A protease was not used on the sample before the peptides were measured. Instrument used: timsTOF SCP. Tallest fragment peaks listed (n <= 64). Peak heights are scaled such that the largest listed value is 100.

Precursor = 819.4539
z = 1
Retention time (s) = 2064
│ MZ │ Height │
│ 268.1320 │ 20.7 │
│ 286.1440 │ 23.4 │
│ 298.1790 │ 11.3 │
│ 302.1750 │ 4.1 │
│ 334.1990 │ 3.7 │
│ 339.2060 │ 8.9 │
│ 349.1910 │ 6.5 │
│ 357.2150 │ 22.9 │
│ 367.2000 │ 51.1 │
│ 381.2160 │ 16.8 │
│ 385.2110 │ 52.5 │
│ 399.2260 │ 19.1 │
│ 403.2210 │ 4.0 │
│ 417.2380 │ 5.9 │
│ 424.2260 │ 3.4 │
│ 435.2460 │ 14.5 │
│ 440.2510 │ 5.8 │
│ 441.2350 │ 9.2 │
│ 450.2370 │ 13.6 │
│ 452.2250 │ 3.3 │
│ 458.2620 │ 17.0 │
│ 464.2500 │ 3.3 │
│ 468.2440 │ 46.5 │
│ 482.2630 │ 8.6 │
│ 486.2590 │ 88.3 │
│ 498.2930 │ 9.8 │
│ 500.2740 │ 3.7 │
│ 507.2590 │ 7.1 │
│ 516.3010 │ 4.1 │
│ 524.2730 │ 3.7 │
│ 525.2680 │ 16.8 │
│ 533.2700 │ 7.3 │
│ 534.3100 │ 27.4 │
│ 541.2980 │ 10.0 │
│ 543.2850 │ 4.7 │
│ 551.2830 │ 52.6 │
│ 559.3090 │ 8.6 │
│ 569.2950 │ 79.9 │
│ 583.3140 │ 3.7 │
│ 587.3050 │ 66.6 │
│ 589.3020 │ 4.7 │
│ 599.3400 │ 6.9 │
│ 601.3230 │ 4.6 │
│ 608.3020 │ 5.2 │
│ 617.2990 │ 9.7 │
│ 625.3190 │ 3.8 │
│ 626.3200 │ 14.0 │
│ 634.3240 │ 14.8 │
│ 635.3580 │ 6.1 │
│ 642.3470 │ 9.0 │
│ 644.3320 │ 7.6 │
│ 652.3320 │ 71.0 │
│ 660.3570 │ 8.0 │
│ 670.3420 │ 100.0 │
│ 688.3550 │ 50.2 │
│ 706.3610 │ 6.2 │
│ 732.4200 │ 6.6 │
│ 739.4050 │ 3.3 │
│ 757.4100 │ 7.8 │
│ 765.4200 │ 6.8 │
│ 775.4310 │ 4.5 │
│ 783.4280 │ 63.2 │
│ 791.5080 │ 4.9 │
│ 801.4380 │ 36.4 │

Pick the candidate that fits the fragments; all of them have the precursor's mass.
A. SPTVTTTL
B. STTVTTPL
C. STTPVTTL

Option A. b and y ions that find a matching peak: 10 for A, 2 for B and 5 for C.

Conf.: 99%
Fragment ions: 286.14: b3, 298.18: PTV internal, 302.18: TVT internal, 334.20: y3, 357.22: a4, 367.20: b4-H2O, 385.21: b4, 399.23: PTVT internal, 403.22: TVTT internal, 417.24: y4-H2O, 435.25: y4, 458.26: a5, 468.24: b5-H2O, 486.26: b5, 500.27: PTVTT internal, 516.30: y5-H2O, 534.31: y5, 559.31: a6, 569.30: b6-H2O, 587.31: b6, 601.32: PTVTTT internal, 635.36: y6, 660.36: a7, 670.34: b7-H2O, 688.36: b7, 732.42: y7, 801.44: precursor-H2O